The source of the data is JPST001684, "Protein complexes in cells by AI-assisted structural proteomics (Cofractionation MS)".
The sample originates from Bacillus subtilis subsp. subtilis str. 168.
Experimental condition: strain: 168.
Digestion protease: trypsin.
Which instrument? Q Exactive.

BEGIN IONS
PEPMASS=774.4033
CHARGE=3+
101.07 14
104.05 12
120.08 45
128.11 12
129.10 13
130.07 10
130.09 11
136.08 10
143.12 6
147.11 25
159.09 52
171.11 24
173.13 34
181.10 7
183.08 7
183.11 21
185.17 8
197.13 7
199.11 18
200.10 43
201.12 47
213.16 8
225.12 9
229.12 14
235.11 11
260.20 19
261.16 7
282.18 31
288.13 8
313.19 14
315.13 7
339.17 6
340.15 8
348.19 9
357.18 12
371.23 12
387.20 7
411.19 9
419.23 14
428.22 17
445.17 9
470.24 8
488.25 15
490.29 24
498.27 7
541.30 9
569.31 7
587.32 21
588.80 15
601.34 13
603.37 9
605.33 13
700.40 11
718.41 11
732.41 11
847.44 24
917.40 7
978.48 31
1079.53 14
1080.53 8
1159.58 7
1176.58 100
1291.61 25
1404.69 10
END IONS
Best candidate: VTVASFIAQLDPTMDELTEIK (prob. 99%)
Intensity explained: 76%
Bond coverage: 15 of 20
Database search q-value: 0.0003
Observed mass: 2320.188 Da
Residues whose order the peaks leave open: V1-T2, V3-A4, S5-F6, A8-Q9, T18-E19
Ions assigned: 147.11 = y1 +K | 260.20 = y2 +I | 490.29 = y4 +TE | 603.37 = y5 +L | 732.41 = y6 +E | 847.44 = y7 +D | 978.48 = y8 +M | 1079.53 = y9 +T | 1176.58 = y10 +P | 588.80 = y10 2+ | 1291.61 = y11 +D | 1404.69 = y12 +L | 201.12 = b2 +VT | 371.23 = b4 +VA | 605.33 = b6 +SF | 718.41 = b7 +I | 129.10 = y1-H2O | 130.09 = y1-NH3 | 183.11 = b2-H2O | 282.18 = b3-H2O | 587.32 = b6-H2O | 700.40 = b7-H2O | 173.13 = a2 | 143.12 = int. VA-CO | 171.11 = int. VA | 181.10 = int. PT-H2O | 199.11 = int. PT | 200.10 = int. AQ | 229.12 = int. LD | 235.11 = int. SF | 261.16 = int. FI | 313.19 = int. IAQ | 348.19 = int. SFI | 357.18 = int. QLD | 419.23 = int. ASFI | 428.22 = int. AQLD | 445.17 = int. DPTM | 101.07 = immonium Q | 104.05 = immonium M | 120.08 = immonium F